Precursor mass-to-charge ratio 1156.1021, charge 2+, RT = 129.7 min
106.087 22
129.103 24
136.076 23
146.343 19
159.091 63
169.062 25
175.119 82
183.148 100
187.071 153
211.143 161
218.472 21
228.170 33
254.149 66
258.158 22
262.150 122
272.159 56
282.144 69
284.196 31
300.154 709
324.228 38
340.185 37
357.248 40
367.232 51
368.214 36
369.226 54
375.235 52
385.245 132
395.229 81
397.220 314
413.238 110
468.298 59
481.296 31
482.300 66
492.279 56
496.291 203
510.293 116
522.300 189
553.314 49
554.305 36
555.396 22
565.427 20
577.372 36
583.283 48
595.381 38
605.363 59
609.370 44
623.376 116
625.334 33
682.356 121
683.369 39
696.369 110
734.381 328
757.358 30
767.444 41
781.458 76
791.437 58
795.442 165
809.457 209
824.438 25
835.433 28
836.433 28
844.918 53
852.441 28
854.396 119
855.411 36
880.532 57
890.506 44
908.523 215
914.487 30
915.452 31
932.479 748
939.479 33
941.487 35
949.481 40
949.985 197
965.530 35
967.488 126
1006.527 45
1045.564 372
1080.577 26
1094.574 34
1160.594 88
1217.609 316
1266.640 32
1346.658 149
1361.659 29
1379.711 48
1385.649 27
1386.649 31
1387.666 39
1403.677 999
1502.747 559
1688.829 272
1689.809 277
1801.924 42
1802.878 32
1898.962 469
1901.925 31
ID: EGLLPLWVGEGDLPTPDFISR (prob. 0.99)
Mods: none | Formula: C107H163N25O32 | Error: +0.0 ppm | Share of listed intensity explained: 81% | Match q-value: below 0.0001
Fragment ions:
159.091,Imm-W
169.062,b(2)-18
175.119,y(1)
183.148,internal-LP-28
187.071,b(2)
211.143,internal-LP
262.150,y(2)
272.159,a(3)
282.144,b(3)-18
284.196,internal-GLL
300.154,b(3)
324.228,internal-LLP
375.235,y(3)
385.245,a(4)
395.229,b(4)-18
397.220,internal-PLW
413.238,b(4)
482.300,a(5)
492.279,b(5)-18
496.291,internal-PLWV
510.293,b(5)
522.300,y(4)
553.314,internal-PLWVG
595.381,a(6)
605.363,b(6)-18
623.376,b(6)
682.356,internal-PLWVGE
734.381,y(6)
781.458,a(7)
791.437,b(7)-18
809.457,b(7)
835.433,y(7)
836.433,y(7) M+1
844.918,y(15)^2+
880.532,a(8)
890.506,b(8)-18
908.523,b(8)
915.452,y(8)-17
932.479,y(8)
949.985,y(17)^2+
1006.527,y(18)^2+
1045.564,y(9)
1094.574,b(10)
1160.594,y(10)
1217.609,y(11)
1266.640,b(12)
1346.658,y(12)
1379.711,b(13)
1385.649,y(13)-18
1386.649,y(13)-17
1403.677,y(13)
1502.747,y(14)
1688.829,y(15)
1801.924,y(16)
1898.962,y(17)

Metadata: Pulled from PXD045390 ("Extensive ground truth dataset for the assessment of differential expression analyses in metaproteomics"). Proteolytic enzyme: trypsin. The spectra come from Orbitrap Exploris 480, and fragmentation was by HCD.